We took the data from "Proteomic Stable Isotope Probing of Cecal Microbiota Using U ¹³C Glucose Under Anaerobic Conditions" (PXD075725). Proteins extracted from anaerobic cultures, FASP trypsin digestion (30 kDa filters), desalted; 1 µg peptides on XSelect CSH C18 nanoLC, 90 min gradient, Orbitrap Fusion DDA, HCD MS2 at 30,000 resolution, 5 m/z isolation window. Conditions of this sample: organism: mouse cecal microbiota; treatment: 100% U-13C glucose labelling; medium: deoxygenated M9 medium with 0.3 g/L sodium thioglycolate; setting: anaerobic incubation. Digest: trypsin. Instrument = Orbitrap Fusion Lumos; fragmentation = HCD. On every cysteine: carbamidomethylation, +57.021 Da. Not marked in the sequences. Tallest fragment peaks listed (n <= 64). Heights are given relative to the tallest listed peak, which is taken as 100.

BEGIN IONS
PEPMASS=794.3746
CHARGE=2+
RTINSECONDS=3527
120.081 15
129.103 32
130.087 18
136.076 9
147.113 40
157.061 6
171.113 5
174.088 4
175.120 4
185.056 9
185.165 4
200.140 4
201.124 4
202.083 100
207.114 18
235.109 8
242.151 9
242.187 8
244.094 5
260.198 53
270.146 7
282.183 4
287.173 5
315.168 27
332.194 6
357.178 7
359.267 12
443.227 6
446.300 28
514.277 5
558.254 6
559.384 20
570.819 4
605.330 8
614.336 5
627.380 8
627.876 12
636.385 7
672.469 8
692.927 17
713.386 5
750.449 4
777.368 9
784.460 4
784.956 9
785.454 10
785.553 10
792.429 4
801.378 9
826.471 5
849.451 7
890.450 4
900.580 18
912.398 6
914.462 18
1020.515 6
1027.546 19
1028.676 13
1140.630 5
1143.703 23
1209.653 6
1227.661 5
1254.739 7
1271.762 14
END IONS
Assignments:
y1 +K 147.11
y2 +L 260.20
y8 792.43
y9 +G 849.45
y11 +GN 1020.52
b2 +SF 235.11
y1-H2O 129.10
y1-NH3 130.09
y2-H2O 242.19
a2 207.11
internal DAG 244.09
Imm-F 120.08
Plausible peptides:
  SFFDAGNGPSGFSGLK - 90%
Modifications: none
Calculated monoisotopic mass: 1586.7365 Da
Matched intensity: 28%
Cleavages seen: 6 of 15
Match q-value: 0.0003
Residues whose order the peaks leave open: S1-F2, F3-A5, G6-N7, P9-G14
Likely also present: SNIQDKDLILSVLK/2 at m/z 793.46, with b2 202.08, b3 315.17, y3 359.27, b4 443.23, y4 446.30, b5 558.25, y5 559.38, y6 672.47, y7 785.55, b7 801.38, y8 900.58, b8 914.46, b9 1027.55, y9 1028.68, b10 1140.63, y10 1143.70, b11 1227.66, y11 1271.76